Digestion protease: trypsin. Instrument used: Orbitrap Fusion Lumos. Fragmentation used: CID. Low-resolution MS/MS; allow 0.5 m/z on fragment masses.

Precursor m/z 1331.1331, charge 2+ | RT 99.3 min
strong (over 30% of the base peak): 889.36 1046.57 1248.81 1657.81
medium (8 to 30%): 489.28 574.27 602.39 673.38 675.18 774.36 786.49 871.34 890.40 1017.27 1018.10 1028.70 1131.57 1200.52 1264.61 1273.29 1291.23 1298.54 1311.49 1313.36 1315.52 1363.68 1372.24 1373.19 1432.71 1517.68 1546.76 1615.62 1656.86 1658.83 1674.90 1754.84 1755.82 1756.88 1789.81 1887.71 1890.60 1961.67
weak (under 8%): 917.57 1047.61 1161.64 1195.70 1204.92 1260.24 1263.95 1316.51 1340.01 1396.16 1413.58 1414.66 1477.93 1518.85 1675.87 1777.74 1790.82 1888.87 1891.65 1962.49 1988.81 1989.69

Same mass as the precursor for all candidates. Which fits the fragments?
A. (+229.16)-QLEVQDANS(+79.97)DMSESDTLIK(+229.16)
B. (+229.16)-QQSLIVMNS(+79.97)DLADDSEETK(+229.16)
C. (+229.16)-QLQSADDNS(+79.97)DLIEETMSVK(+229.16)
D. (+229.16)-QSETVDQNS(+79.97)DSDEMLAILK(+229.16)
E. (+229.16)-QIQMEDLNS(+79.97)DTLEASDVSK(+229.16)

Option D: (+229.16)-QSETVDQNS(+79.97)DSDEMLAILK(+229.16). The b and y ion matches total 5 for A, 1 for B, 2 for C, 20 for D and 0 for E.

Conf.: high
Annotated peaks: 489.28 y2, 574.27 b3, 602.39 y3, 673.38 y4, 675.18 b4, 774.36 b5, 786.49 y5, 871.34 b6-H2O, 889.36 b6, 890.40 b6 isotope, 917.57 y6, 1046.57 y7, 1047.61 y7 isotope, 1131.57 b8, 1161.64 y8, 1200.52 b9-H3PO4, 1248.81 y9, 1298.54 b9, 1315.52 b10-H3PO4, 1316.51 b10-H3PO4 isotope, 1363.68 y10, 1413.58 b10, 1414.66 b10 isotope, 1432.71 y11-H3PO4, 1517.68 b12-H3PO4, 1518.85 b12-H3PO4 isotope, 1546.76 y12-H3PO4, 1615.62 b12, 1674.90 y13-H3PO4, 1675.87 y13-H3PO4 isotope, 1754.84 y13-H2O, 1755.82 y13-NH3, 1756.88 y13-NH3 isotope, 1777.74 b14-H3PO4, 1789.81 y14-H3PO4, 1790.82 y14-H3PO4 isotope, 1887.71 y14, 1961.67 b16-H3PO4, 1962.49 b16-H3PO4 isotope, 1988.81 b15, 1989.69 b15 isotope